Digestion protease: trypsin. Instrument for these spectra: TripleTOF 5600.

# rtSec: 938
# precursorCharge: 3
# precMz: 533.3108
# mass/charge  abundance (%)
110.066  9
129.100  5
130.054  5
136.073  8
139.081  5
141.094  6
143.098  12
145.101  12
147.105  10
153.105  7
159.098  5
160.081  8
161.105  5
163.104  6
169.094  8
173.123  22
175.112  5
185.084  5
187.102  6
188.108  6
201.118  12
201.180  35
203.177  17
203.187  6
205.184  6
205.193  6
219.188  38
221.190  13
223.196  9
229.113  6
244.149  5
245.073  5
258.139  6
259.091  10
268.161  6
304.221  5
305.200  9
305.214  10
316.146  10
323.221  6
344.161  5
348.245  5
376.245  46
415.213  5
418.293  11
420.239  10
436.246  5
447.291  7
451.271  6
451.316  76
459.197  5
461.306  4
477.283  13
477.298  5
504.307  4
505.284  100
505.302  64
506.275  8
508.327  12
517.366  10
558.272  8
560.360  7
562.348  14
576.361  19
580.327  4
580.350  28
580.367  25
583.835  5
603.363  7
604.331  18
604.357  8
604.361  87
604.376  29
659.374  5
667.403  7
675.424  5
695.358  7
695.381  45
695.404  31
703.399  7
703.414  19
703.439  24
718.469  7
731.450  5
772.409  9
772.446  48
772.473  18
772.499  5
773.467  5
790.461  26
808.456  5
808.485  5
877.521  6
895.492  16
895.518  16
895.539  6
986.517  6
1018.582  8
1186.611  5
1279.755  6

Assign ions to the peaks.
cleaved tag	305.214
b1	376.245
y1	451.316
a2	477.298
b2	505.284
y2-H2O	562.348
a3	576.361
y2	580.367
b3	604.361
y3	695.381
b4	703.439
b5-H2O	772.446
b5	790.461
y4	808.485
y5	895.492
b7	1018.582

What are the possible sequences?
{"(+304.21)-AEVVSLDEK(+304.21)": "99%"}

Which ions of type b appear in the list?
b1, b2, b3, b4, b5 and b7.

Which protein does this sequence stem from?
3-dehydroquinate synthase, chloroplastic (Ahy_Scaffold1g107126, A0A444WUN5), residues 305 to 313.